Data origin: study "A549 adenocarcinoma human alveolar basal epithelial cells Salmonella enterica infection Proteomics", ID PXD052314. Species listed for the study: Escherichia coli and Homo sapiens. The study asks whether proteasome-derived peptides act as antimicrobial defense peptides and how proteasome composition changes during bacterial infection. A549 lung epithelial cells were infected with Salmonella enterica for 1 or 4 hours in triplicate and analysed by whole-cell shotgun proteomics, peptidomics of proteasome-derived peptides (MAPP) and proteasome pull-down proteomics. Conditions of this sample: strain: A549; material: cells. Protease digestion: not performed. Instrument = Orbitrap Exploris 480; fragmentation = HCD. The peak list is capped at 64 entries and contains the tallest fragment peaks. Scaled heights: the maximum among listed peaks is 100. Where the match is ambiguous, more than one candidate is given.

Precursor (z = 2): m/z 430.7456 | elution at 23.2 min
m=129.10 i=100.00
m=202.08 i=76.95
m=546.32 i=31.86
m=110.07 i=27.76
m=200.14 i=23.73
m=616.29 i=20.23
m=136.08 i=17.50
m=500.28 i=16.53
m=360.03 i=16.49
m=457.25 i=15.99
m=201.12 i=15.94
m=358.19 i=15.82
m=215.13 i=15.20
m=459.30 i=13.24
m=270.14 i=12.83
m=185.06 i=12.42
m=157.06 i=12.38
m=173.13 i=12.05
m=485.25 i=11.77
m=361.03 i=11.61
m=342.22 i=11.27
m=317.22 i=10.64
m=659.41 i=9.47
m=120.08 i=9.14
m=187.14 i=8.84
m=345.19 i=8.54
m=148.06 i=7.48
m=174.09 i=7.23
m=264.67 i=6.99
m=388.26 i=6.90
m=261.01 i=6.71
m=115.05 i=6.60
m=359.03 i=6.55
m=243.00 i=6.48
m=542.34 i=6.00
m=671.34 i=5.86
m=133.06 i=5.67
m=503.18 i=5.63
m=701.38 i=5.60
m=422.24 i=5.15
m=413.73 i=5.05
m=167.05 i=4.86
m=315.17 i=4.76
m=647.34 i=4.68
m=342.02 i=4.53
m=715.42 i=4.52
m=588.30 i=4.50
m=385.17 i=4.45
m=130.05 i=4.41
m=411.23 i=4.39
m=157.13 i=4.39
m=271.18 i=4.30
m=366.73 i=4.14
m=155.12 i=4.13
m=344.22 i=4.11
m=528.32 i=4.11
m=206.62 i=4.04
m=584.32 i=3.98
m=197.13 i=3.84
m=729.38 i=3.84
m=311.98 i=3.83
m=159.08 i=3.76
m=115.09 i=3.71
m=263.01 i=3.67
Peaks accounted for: 317.22 [y_3+ +KAV], 388.26 [y_4+ +A], 459.30 [y_5+ +A], 546.32 [y_6+ +S], 659.41 [y_7+ +I], 202.08 [b_2+ +SN], 315.17 [b_3+ +I], 528.32 [y_6-H2O+], 264.67 [y_6-H2O++], 185.06 [b_2-NH3+], 385.17 [b_4-NH3+], 174.09 [a_2+], 422.24 [parent-NH3++], 271.18 [internal AAK]
Assignment: SNISAAKAV
Posterior probability: 0.99
Alternatives: none
Chemical formula: C36H65N11O13
Matched intensity: 27%
Bond coverage: 5 of 8
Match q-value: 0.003
From protein: T-complex protein 1 subunit delta (CCT4, P50991)
Measured neutral mass: 859.477 Da